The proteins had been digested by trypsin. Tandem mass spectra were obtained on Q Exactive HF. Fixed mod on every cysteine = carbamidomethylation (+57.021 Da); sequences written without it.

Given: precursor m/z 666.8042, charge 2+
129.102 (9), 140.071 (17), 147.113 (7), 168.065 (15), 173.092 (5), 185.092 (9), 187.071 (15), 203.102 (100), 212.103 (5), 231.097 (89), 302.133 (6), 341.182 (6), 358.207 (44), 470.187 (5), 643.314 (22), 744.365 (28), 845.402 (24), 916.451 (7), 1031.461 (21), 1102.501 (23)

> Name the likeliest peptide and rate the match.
{"TEADATTGGGNPNK": 0.99}

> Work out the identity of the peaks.
129.102 y1-H2O+
147.113 y1+
173.092 int AT
187.071 int AD
203.102 a2+
212.103 int NP
231.097 b2+
302.133 b3+
341.182 y3-NH3+
358.207 y3+
470.187 b5-H2O+
643.314 y7+
744.365 y8+
845.402 y9+
916.451 y10+
1031.461 y11+
1102.501 y12+

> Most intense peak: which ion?
m/z 203.102 is a2+: the first 2 residues (TE), charge 1+, minus CO.

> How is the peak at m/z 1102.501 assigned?
m/z 1102.501 is labelled y12+, which refers to the last 12 residues (ADATTGGGNPNK), charge 1+.